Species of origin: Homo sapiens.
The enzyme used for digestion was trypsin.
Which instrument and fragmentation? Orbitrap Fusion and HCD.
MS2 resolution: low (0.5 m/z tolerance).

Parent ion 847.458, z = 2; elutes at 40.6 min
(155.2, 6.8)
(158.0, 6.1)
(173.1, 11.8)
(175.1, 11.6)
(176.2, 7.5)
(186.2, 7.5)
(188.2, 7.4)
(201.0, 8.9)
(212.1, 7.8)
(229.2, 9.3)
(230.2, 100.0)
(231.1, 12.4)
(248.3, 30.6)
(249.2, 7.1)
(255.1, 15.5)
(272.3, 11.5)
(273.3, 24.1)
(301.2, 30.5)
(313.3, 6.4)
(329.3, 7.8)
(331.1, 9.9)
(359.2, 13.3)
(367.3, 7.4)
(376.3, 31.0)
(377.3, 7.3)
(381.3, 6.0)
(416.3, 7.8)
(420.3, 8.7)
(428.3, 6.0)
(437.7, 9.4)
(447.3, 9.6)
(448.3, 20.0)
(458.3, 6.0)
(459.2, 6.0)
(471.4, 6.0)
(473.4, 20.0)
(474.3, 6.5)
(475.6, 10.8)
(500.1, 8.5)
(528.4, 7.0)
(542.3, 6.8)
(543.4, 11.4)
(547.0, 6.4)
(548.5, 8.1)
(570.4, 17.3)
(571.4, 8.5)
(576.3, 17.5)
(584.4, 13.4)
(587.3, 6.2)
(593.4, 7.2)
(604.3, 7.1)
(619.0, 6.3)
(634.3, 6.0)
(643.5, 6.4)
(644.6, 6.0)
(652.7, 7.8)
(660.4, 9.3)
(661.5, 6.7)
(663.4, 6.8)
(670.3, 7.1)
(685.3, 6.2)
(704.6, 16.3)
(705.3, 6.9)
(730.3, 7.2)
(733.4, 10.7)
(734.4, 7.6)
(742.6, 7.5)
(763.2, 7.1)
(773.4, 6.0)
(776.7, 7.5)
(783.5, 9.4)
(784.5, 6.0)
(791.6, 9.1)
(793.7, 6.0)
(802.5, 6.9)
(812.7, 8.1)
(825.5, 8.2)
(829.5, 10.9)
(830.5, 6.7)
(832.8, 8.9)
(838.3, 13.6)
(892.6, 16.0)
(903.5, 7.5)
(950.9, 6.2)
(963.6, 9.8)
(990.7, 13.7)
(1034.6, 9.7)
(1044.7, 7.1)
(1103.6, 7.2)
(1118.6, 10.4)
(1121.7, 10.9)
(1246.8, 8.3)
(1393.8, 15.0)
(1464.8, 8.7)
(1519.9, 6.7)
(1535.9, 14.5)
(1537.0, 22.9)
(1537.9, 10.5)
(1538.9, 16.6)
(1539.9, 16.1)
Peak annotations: [(175.1, "y1 +R"), (272.3, "y2 +P"), (359.2, "y3 +S"), (660.4, "y6 +SLT"), (802.5, "y8 +AA"), (903.5, "y9 +T"), (990.7, "y10 +S"), (1118.6, "y11 +Q"), (1246.8, "y12 +Q"), (1393.8, "y13 +F"), (301.2, "b1 +(+229.16)-A"), (448.3, "b2 +F"), (576.3, "b3 +Q"), (704.6, "b4 +Q"), (791.6, "b5 +S"), (892.6, "b6 +T"), (963.6, "b7 +A"), (1034.6, "b8 +A"), (1121.7, "b9 +S"), (1519.9, "b13"), (255.1, "y2-NH3"), (643.5, "y6-NH3"), (773.4, "b5-H2O"), (1103.6, "b9-H2O"), (273.3, "a1"), (420.3, "a2"), (548.5, "a3"), (838.3, "p-H2O^2")]
Candidate: (+229.16)-AFQQSTAASLTSPR (0.99)
Theoretical neutral mass: 1692.8998 Da | Bonds covered: 12 of 13 | Protein match: Tectonic-3 (TCTN3, Q6NUS6) | Observed mass: 1692.901 Da | Order not fixed by the main ion series: L10-T11